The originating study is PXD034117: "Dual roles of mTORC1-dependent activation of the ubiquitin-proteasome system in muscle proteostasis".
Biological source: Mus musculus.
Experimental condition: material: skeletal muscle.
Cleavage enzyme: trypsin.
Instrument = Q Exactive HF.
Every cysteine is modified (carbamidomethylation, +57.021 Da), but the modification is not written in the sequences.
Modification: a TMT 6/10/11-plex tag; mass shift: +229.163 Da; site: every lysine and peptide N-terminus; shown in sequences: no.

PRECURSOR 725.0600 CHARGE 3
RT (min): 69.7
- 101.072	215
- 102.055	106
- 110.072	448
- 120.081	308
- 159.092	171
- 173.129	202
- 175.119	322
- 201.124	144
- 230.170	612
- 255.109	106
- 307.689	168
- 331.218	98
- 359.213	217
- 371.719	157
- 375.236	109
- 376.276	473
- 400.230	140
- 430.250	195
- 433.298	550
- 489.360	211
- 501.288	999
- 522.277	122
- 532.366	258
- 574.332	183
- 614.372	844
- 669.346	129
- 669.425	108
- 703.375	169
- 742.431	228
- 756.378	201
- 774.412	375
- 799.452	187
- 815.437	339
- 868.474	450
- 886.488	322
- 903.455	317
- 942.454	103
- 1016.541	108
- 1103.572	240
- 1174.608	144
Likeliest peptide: EAAIQGSLASLEAEQASIR
Match confidence: near certain, 99%
Mass error: -0.3 ppm | Explained intensity: 63% | Bonds covered: 16 of 18 | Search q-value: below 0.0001 | Organism: Mus musculus | Measured neutral mass: 2172.158 Da
What each peak is: 101.072 imm. Q | 102.055 imm. E | 173.129 int. SL-28 | 175.119 y_1 | 201.124 int. SL | 230.170 tag ion | 331.218 a_1 | 359.213 b_1 | 375.236 y_3 | 430.250 b_2 | 501.288 b_3 | 574.332 y_5 | 614.372 b_4 | 703.375 y_6 | 742.431 b_5 | 774.412 y_7 | 799.452 b_6 | 868.474 b_7-18 | 886.488 b_7 | 903.455 y_8 | 1016.541 y_9 | 1103.572 y_10 | 1174.608 y_11
Likely also present: EYFSWEGTFQHVGK, 3+, precursor 725.05. Ions: 376.276 y_1 | 433.298 y_2 | 522.277 b_2 | 532.366 y_3 | 669.346 b_3 | 669.425 y_4 | 756.378 b_4 | 942.454 b_5